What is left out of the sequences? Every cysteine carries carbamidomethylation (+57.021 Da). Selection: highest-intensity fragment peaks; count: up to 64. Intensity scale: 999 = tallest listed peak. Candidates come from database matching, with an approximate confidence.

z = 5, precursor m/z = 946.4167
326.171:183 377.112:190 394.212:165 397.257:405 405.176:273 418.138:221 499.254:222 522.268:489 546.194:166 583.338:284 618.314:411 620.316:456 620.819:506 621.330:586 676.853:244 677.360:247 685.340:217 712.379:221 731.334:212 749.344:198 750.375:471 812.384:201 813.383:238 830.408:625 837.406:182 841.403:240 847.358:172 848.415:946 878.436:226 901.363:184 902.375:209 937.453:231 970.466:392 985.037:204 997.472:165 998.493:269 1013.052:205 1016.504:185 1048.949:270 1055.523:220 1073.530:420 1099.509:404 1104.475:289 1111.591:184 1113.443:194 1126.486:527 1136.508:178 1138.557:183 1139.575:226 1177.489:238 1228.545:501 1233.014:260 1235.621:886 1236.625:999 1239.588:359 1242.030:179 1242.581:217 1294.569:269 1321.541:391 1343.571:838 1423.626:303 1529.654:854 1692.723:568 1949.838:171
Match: EKEFQSVPAGPAGAVESCEICQEQFEQYWDEEEEEWHLK (fairly confident, 90%)
Modified residues: only the fixed ones; Chemical formula: C207H295N51O73S2; Theoretical neutral mass: 4727.0381 Da; Precursor mass error: +1.9 ppm; From protein: Pre-mRNA cleavage complex 2 protein Pcf11 (PCF11, O94913); Residues: 1426-1464; Organism: Homo sapiens; Residues whose order the peaks leave open: E1-S6, P8-A9, P11-A14, V15-I20, C21-Q22, E23-Q24, E26-Q27, H37-K39
Ions assigned: y3 +HLK 397.257 | y4 +W 583.338 | y5 +E 712.379 | y7 +EE 970.466 | y8 +E 1099.509 | y9 +E 1228.545 | y10 +D 1343.571 | y11 +W 1529.654 | y12 +Y 1692.723 | y14 +EQ 1949.838 | y15++ +F 1048.949 | y17++ +EQ 1177.489 | y19++ +CQ 1321.541 | b6 749.344 | b7 +V 848.415 | b9 +PA 1016.504 | b10 +G 1073.530 | b14++ 685.340 | y13-NH3++ 902.375 | y16-NH3++ 1104.475 | y18-NH3++ 1233.014 | b6-H2O 731.334 | b7-H2O 830.408 | b9-H2O 998.493 | b10-H2O 1055.523 | internal ESC 377.112 | internal PAGPA 394.212 | internal EFQ 405.176 | internal CQE 418.138

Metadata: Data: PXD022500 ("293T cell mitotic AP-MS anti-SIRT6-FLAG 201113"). Material from Homo sapiens was analysed. The sample: strain: HEK293T; material: cells; treatment: paclitaxel (mitotic arrest); time: mitosis; medium: DMEM with 10% fetal bovine serum; extract: anti-FLAG immunoprecipitation, in-gel digest. Digest: trypsin. Which instrument and fragmentation? Q Exactive HF and HCD.